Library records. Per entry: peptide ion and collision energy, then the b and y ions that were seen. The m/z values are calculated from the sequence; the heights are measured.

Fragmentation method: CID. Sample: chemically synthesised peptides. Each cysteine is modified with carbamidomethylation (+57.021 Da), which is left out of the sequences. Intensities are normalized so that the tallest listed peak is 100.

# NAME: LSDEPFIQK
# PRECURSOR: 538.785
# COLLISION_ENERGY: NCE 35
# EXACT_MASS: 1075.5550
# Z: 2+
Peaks
201.1234/23% (b2)
275.1714/10% (y2)
316.1503/11% (b3)
381.2133/1% (y6 2+)
388.2554/6% (y3)
438.7267/6% (y7 2+)
445.1929/38% (b4)
482.2427/6% (y8 2+)
535.3239/1% (y4)
542.2457/1% (b5)
632.3766/100% (y5)
689.3141/4% (b6)
761.4192/22% (y6)
802.3981/13% (b7)
876.4462/90% (y7)
930.4567/15% (b8)
963.4782/26% (y8)

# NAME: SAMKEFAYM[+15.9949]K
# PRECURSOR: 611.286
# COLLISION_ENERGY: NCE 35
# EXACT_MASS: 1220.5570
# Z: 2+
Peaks
274.1309/1% (b5 2+)
290.1169/7% (b3)
294.1482/17% (y2)
383.1836/1% (b7 2+)
402.6835/1% (y6 2+)
418.2119/9% (b4)
457.2115/32% (y3)
466.7310/37% (y7 2+)
528.2487/31% (y4)
532.2512/99% (y8 2+)
538.2330/8% (b9 2+)
547.2545/46% (b5)
567.7698/15% (y9 2+)
675.3171/62% (y5)
694.3229/18% (b6)
765.3600/29% (b7)
804.3597/100% (y6)
928.4233/29% (b8)
932.4546/38% (y7)
1063.4951/13% (y8)
1075.4587/24% (b9)

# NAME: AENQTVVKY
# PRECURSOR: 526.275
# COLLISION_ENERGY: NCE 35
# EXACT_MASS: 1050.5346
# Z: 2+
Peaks
182.0812/17% (y1)
201.0870/14% (b2)
254.6601/1% (y4 2+)
310.1761/100% (y2)
315.1299/4% (b3)
369.2133/1% (y6 2+)
409.2445/48% (y3)
435.7376/10% (b8 2+)
443.1885/12% (b4)
490.7560/3% (y8 2+)
508.3130/31% (y4)
544.2361/10% (b5)
609.3607/26% (y5)
643.3046/31% (b6)
737.4192/10% (y6)
742.3730/94% (b7)
851.4622/49% (y7)
870.4680/32% (b8)
980.5048/1% (y8)

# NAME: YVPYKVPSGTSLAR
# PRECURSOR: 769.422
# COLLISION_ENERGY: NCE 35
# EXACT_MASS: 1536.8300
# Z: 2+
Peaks
246.1561/1% (y2)
263.1390/1% (b2)
346.1903/1% (y7 2+)
359.2401/1% (y3)
360.1918/1% (b3)
394.7167/1% (y8 2+)
424.2393/1% (b7 2+)
444.2509/1% (y9 2+)
446.2722/1% (y4)
496.2660/1% (b9 2+)
508.2984/3% (y10 2+)
523.2551/1% (b4)
547.3198/1% (y5)
589.8300/1% (y11 2+)
590.3058/1% (b11 2+)
604.3413/3% (y6)
638.3564/100% (y12 2+)
646.8479/1% (b12 2+)
651.3501/2% (b5)
682.3665/1% (b13 2+)
687.8906/2% (y13 2+)
691.3734/2% (y7)
750.4185/20% (b6)
788.4261/71% (y8)
847.4713/1% (b7)
887.4945/23% (y9)
934.5033/1% (b8)
991.5247/1% (b9)
1015.5895/6% (y10)
1092.5724/1% (b10)
1178.6528/2% (y11)
1179.6045/1% (b11)
1275.7056/6% (y12)
1292.6885/1% (b12)
1363.7256/1% (b13)
1374.7739/1% (y13)

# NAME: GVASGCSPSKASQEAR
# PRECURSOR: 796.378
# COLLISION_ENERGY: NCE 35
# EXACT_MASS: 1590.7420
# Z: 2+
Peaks
228.1343/1% (b3)
246.1561/14% (y2)
315.1663/2% (b4)
372.1878/2% (b5)
375.1987/4% (y3)
466.2187/1% (b10 2+)
487.2567/8% (y9 2+)
503.2572/7% (y4)
530.7727/5% (y10 2+)
532.2184/2% (b6)
590.2892/29% (y5)
610.7880/11% (y11 2+)
619.2504/8% (b7)
639.2988/23% (y12 2+)
661.3264/35% (y6)
673.8039/10% (b14 2+)
682.8148/48% (y13 2+)
709.3224/7% (b15 2+)
716.3032/4% (b8)
718.3334/77% (y14 2+)
767.8676/7% (y15 2+)
789.4213/7% (y7)
803.3352/1% (b9)
876.4534/8% (y8)
931.4302/9% (b10)
973.5061/100% (y9)
1002.4673/11% (b11)
1060.5382/50% (y10)
1089.4994/5% (b12)
1217.5579/5% (b13)
1220.5688/12% (y11)
1277.5903/15% (y12)
1346.6005/32% (b14)
1364.6223/10% (y13)
1417.6376/6% (b15)
1435.6594/4% (y14)

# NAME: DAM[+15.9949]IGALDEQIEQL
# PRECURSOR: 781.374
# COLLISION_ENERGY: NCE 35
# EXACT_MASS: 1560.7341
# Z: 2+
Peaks
260.1605/9% (y2)
334.1067/17% (b3)
389.2031/14% (y3)
447.1908/14% (b4)
502.2871/11% (y4)
504.2122/7% (b5)
575.2494/58% (b6)
630.3457/18% (y5)
688.3334/100% (b7)
759.3883/26% (y6)
803.3604/13% (b8)
874.4153/61% (y7)
932.4030/25% (b9)
987.4993/53% (y8)
1058.5364/10% (y9)
1060.4615/36% (b10)
1115.5579/40% (y10)
1173.5457/67% (b11)
1228.6420/13% (y11)
1302.5883/40% (b12)
1375.6774/1% (y12)
1430.6467/2% (b13)
1446.7145/1% (y13)